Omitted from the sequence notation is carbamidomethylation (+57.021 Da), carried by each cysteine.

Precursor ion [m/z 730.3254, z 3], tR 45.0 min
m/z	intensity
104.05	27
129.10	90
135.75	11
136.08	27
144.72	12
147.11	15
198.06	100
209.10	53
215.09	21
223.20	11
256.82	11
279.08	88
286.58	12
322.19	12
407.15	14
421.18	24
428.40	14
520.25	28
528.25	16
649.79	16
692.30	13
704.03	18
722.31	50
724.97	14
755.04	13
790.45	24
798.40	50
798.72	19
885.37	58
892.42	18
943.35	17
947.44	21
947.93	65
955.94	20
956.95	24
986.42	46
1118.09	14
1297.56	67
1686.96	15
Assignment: MM(ox)QVEEKPDVTYSDVGGCK - more likely than not, 65%; or M(ox)MQVEEKPDVTYSDVGGCK - less likely, 35%
Source protein: 26S proteasome regulatory subunit 7 (PSMC2, P35998)
Position in protein: 163-181
Protein's organism: Homo sapiens
Neutral mass: 2187.954 Da
What each peak is, taking the likeliest candidate: y1-H2O 129.10, b2 279.08, y12 1297.56, y8 885.37, y7 722.31, y9 986.42, y5 520.25, imm M 104.05, imm Y 136.08, y4 421.18, b2-CH4SO 215.09, y17++ 955.94, y1 147.11

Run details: In terms of species, the sample is from Homo sapiens. Recorded for this sample: method: Q Exactive, LC-MS/MS. Peptide fragmentation: HCD.